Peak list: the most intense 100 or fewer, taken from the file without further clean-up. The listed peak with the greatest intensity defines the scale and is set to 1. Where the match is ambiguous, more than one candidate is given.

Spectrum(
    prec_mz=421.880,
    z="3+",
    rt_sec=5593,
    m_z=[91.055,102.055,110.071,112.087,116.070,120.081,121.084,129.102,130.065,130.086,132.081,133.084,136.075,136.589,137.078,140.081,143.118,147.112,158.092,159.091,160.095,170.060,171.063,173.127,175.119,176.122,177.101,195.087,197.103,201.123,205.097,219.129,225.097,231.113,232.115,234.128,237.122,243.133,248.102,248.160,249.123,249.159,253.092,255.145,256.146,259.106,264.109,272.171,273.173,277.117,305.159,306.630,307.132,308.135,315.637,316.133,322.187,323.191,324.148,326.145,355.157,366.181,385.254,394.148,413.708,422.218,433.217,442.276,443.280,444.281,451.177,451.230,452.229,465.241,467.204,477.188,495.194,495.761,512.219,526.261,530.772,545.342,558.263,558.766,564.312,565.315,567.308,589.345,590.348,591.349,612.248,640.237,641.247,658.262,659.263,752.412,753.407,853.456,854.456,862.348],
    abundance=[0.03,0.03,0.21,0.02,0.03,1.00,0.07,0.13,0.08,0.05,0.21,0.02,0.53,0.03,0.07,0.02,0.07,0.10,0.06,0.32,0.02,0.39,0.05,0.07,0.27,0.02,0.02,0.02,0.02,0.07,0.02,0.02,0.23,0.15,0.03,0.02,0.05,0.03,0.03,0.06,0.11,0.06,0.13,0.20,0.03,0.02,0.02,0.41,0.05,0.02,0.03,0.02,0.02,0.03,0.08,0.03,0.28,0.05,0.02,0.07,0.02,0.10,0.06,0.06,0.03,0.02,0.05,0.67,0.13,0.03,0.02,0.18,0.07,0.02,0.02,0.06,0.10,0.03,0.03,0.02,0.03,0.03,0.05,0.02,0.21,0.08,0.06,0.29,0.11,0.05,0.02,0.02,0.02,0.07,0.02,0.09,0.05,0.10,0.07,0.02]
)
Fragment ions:
imm H 110.07
imm R-NH3 112.09
imm F 120.08
imm F isotope 121.08
imm Y 136.08
y2^2+ 136.59
imm Y isotope 137.08
y1-NH3 158.09
imm W 159.09
imm W isotope 160.10
y1 175.12
y1 isotope 176.12
FG-CO internal 177.10
SH-CO internal 197.10
FG internal 205.10
SH internal 225.10
y2-NH3 255.15
y2-NH3 isotope 256.15
y2 272.17
y2 isotope 273.17
SHT-H2O internal 308.14
SHT internal 326.15
y3 385.25
y4 442.28
y4 isotope 443.28
y4 2nd isotope 444.28
y8^2+ 495.76
b4 512.22
y5 589.35
y5 isotope 590.35
y5 2nd isotope 591.35
y6 752.41
y7 853.46
y7 isotope 854.46
Call: WSHTYFGLPR
Reliability: 99%
Mods: none | Monoisotopic mass: 1262.6196 Da | Protein: Plasmanylethanolamine desaturase 1 (PEDS1, A5PLL7) | Position in protein: 188-197 | Neutral mass: 1262.618 Da | Residues whose order the peaks leave open: W1-S2

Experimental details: Taxonomy: Homo sapiens. Digestion was done with trypsin. MS2 fragmentation method: HCD.